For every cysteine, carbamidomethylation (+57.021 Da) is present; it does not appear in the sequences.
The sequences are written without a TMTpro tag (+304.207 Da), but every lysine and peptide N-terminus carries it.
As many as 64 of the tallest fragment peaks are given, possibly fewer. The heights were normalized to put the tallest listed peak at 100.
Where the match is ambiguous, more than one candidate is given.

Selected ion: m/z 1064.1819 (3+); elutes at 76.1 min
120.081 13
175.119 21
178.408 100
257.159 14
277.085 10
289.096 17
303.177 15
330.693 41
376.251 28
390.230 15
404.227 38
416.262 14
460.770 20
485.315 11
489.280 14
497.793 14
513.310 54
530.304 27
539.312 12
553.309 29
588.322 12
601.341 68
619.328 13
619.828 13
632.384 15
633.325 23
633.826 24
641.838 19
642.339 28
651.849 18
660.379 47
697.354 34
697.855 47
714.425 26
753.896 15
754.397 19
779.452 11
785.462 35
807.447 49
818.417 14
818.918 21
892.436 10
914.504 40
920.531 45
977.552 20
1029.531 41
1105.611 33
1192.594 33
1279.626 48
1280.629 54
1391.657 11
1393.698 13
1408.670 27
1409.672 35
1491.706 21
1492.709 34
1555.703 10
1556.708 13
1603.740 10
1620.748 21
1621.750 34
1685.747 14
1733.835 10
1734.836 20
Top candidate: AHFFLGQCQLEM(ox)ESYDEAIANLQR (confident, 99%)
PTMs: oxidation on M12
Calculated monoisotopic mass: 3189.5184 Da
Precursor error: +1.7 ppm
Matched intensity: 83%
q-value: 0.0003
From protein: E3 ubiquitin-protein ligase CHIP (STUB1, Q9UNE7)
Species: Homo sapiens
Residues the ladder does not order: none
Peak annotations:
175.119	y1
303.177	y2
416.262	y3
530.304	y4
601.341	y5
714.425	y6
785.462	y7
914.504	y8
1029.531	y9
1192.594	y10
1279.626	y11
1408.670	y12
1555.703	y13
376.251	b1
513.310	b2
257.159	b2(2+)
660.379	b3
330.693	b3(2+)
807.447	b4
404.227	b4(2+)
920.531	b5
460.770	b5(2+)
977.552	b6
489.280	b6(2+)
1105.611	b7
553.309	b7(2+)
633.325	b8(2+)
1393.698	b9
697.354	b9(2+)
753.896	b10(2+)
818.417	b11(2+)
1491.706	y13-CH4SO
1620.748	y14-CH4SO
1733.835	y15-CH4SO
485.315	a2
632.384	a3
779.452	a4
277.085	internal-EM(ox)
289.096	internal-QC
120.081	immonium F
633.826	b8(2+) M+1
697.855	b9(2+) M+1
754.397	b10(2+) M+1
818.918	b11(2+) M+1
1280.629	y11 M+1
1409.672	y12 M+1
1492.709	y13-CH4SO M+1
1556.708	y13 M+1
1621.750	y14-CH4SO M+1
1734.836	y15-CH4SO M+1

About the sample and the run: The specimen is from Homo sapiens. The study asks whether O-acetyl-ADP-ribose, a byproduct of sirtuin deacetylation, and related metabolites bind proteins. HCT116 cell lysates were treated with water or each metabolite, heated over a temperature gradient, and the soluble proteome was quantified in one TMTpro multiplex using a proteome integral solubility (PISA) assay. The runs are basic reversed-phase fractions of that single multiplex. Sample conditions: strain: HCT116; material: cell lysate; extract: soluble fraction after 48-58 °C heat gradient; multiplexed treatments: water control, O-acetyl-ADP-ribose, ADP-ribose, nicotinamide, NAD, AMP (1 mM each). For digestion, trypsin was used. Fragment spectra were generated by HCD and measured on Orbitrap Fusion Lumos.